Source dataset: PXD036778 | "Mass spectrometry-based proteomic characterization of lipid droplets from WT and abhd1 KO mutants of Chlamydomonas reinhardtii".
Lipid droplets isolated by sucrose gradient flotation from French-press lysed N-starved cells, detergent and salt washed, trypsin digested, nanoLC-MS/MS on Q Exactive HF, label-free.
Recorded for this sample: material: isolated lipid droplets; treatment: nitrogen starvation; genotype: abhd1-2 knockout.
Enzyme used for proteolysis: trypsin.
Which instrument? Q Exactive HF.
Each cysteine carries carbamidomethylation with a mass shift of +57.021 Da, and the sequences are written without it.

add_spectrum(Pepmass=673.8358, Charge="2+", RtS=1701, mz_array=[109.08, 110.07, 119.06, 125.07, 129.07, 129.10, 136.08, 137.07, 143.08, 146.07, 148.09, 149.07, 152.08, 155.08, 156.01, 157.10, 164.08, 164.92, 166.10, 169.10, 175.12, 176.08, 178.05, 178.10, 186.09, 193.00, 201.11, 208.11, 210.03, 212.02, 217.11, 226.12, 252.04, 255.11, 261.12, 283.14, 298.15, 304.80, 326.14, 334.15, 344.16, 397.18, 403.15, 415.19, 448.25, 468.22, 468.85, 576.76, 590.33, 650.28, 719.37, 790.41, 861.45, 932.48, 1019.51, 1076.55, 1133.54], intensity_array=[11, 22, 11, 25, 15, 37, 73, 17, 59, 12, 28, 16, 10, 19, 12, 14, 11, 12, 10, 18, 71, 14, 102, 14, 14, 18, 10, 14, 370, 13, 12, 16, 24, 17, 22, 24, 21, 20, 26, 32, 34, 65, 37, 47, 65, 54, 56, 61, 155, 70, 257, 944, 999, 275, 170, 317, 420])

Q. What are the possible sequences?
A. AAAGGSAAAEAAATTR
Reliability: 99%

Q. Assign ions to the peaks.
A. 125.07 is b2-H2O | 129.07 is internal-AG | 143.08 is b2 | 175.12 is y1 | 186.09 is internal-AGG | 397.18 is b6-H2O | 415.19 is b6 | 448.25 is y4 | 468.22 is b7-H2O | 590.33 is y6 | 719.37 is y7 | 790.41 is y8 | 861.45 is y9 | 932.48 is y10 | 1019.51 is y11